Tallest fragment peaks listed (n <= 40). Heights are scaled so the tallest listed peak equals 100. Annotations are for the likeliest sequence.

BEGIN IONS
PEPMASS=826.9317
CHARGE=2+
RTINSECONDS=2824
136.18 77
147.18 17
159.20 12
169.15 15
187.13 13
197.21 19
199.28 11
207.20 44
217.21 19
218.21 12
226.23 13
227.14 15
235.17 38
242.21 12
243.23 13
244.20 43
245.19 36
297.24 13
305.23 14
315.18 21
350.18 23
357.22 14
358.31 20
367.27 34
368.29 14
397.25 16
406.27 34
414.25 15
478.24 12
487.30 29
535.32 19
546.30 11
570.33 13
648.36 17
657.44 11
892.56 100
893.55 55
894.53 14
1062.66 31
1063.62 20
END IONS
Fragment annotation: y1 +K = 147.18, y2 +A = 218.21, y3 +S = 305.23, y4 +T = 406.27, y5 +E = 535.32, y8 +PFL = 892.56, y10 +GI = 1062.66, b2 +YA = 235.17, b3 +D = 350.18, b4 +Q = 478.24, b2-H2O = 217.21, a2 = 207.20, b6 or y6 = 648.36, y8 isotope = 893.55, y10 isotope = 1063.62
Proposed peptide: YADQLGIPFLETSAK (high, 99%)
Mods: none
Elemental formula: C76H117N17O24
Calculated monoisotopic mass: 1651.8457 Da
Explained intensity: 47%
Bonds covered: 10 of 14
Species: Apis mellifera
Cleavage: one end was not made by the enzyme

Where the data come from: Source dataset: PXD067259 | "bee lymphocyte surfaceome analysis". Sample source (organism): Apis mellifera. Sample conditions: material: hemocytes; extract: cell-surface tryptic shaving peptides. Peptides were generated by digestion with trypsin. For these measurements the instrument was Orbitrap Exploris 240 and fragmentation was done by HCD. Fragment tolerance: 0.5 m/z.